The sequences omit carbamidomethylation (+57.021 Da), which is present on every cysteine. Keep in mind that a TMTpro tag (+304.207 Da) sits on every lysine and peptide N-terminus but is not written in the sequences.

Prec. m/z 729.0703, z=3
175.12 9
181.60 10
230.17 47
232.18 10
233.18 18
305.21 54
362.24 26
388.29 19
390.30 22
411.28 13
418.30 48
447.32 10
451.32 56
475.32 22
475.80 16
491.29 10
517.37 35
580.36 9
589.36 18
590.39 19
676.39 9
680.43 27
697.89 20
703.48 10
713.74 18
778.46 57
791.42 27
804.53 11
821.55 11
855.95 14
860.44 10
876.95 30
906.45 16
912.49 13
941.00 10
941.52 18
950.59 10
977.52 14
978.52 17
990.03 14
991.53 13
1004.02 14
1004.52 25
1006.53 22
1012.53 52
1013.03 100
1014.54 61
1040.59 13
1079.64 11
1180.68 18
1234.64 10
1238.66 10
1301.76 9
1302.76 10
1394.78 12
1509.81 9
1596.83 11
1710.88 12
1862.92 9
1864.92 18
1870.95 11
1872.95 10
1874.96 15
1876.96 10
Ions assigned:
cleaved tag: 305.21
b1: 362.24
y4++: 411.28
a2: 447.32
y1: 451.32
b2: 475.32
y5++: 475.80
b3: 589.36
y2-NH3: 590.39
b4: 676.39
y9++: 697.89
y3-NH3: 703.48
b5: 791.42
y4-NH3: 804.53
y4: 821.55
y12++: 855.95
b6: 906.45
y13++: 912.49
y5: 950.59
y6: 1079.64
y7: 1180.68
y9: 1394.78
y10: 1509.81
y11: 1596.83
y12: 1710.88
Call: GLNSDS[Formyl]VTEETLRK, moderate, 70%; else GLNSDSVT[Formyl]EETLRK, very weak, 20%
The doubt is over which residue is modified.
Source protein: Carbamoyl-phosphate synthase [ammonia], mitochondrial (Cps1, Q8C196)
Position in protein: 893-906
Protein's organism: Mus musculus
Measured neutral mass: 2184.189 Da

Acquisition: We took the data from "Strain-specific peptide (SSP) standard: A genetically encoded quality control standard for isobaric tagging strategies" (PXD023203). Organism of origin: Mus musculus. The sample: material: liver; mixed channels: liver from 8 mouse strains (129S1/SvImJ, A/J, C57BL/6J, CAST/EiJ, NOD/ShiLtJ, NZO/HlLtJ, PWK/PhJ, WSB/EiJ). The peptides come from proteins digested with trypsin. MS/MS on Orbitrap Eclipse, fragmentation by HCD.